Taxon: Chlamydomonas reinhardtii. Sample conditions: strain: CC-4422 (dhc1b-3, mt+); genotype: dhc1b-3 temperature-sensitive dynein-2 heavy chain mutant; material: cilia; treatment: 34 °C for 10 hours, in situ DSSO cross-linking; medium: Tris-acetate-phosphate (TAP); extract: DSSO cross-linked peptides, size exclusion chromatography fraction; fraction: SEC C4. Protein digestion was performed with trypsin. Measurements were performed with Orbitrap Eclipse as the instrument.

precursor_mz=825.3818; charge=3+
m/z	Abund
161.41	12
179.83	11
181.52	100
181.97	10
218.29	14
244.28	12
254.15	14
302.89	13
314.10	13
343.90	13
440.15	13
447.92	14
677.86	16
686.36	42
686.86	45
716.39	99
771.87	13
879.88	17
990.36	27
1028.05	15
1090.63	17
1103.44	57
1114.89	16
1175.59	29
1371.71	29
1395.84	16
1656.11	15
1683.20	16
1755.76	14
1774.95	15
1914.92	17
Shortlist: {"FHC(cam)EGQAC(cam)LPVGTSDVPGQSTVK": "60%", "something unlisted": "40%"}
Neutral mass: 2473.124 Da
Fragment matches: 716.39 -> y7+; 1175.59 -> y12+; 1371.71 -> y14+; 686.36 -> y14++; 990.36 -> b8+; 1103.44 -> b9+; 879.88 -> b16++; 254.15 -> int PVG; 686.86 -> y14++ 13C